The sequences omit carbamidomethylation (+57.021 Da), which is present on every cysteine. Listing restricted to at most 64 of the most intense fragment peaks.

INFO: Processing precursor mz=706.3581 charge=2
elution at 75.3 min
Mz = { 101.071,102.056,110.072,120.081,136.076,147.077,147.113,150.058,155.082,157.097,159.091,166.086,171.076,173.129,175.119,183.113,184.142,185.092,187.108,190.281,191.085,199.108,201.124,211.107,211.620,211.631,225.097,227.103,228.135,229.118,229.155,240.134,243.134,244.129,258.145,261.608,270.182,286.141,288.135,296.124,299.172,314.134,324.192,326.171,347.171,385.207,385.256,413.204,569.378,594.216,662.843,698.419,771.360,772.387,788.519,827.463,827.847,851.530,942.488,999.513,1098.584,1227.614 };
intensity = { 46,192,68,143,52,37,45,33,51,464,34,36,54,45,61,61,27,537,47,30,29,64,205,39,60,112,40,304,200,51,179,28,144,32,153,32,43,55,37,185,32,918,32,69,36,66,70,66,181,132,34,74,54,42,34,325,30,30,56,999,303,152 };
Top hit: SPEVGDEEALRPL [99%]
Formula: C60H98N16O23 | Monoisotopic mass: 1410.6991 Da | Precursor mass error: +1.8 ppm | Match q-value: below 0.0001 | Termini: one end was not made by the enzyme
Peak identities: immonium E 102.056 | a2 157.097 | b2 185.092 | internal PE-CO 199.108 | internal EV-CO 201.124 | internal EV-H2O 211.107 | internal PE 227.103 | internal EV 229.118 | y2 229.155 | a3 286.141 | b3-H2O 296.124 | b3 314.134 | internal PEV 326.171 | a4 385.207 | y3 385.256 | b4 413.204 | y5 569.378 | y12++ 662.843 | y6 698.419 | y7 827.463 | y8 942.488 | y9 999.513 | y10 1098.584 | y11 1227.614

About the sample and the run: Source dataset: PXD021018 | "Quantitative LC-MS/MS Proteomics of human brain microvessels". The sample was obtained from Homo sapiens. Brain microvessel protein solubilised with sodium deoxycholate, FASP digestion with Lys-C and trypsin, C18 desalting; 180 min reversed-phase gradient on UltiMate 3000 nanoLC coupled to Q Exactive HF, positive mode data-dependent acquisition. Sample details: material: brain microvessels; extract: tryptic peptides (FASP). For digestion, trypsin was used. Spectra from Q Exactive HF, fragmentation method HCD.